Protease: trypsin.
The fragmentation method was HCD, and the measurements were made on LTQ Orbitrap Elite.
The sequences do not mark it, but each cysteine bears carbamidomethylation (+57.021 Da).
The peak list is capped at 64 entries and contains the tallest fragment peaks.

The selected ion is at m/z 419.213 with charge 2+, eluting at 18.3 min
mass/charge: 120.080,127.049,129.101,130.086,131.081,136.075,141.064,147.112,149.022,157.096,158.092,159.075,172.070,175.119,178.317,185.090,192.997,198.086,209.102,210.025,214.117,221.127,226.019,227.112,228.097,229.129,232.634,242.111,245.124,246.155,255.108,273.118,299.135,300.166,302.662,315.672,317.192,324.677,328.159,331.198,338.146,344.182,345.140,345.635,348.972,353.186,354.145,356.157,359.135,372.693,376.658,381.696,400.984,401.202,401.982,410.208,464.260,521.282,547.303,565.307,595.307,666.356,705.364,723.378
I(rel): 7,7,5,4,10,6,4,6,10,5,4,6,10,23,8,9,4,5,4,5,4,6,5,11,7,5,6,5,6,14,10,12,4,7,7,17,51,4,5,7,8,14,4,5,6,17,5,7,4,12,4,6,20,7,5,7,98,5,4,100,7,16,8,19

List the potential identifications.
* GGGTTFAAR (0.99)

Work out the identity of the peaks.
565.307 [y5], 464.260 [y4], 317.192 [y3], 175.119 [y1], 723.378 [y7], 353.186 [y7-18^2], 666.356 [y6], 246.155 [y2], 273.118 [b4], 172.070 [b3], 255.108 [b4-18], 131.081 [internal GT-28], 705.364 [y7-18], 356.157 [b5-18], 300.166 [y3-17], 410.208 [parent-18^2], 120.080 [imm F], 381.696 [y8-18^2], 159.075 [internal GT], 245.124 [a4], 232.634 [y4^2], 229.129 [y2-17], 547.303 [y5-18], 141.064 [internal GT-18], 158.092 [y1-17], 324.677 [y6-18^2]

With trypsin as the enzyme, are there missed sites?
Missed sites: 0.

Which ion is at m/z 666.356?
Ion: y6. m/z: 666.356. Corresponds to the last 6 residues (TTFAAR), charge 1+.

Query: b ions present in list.
b3 and b4.

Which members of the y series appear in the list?
y1, y2, y3, y4, y5, y6 and y7.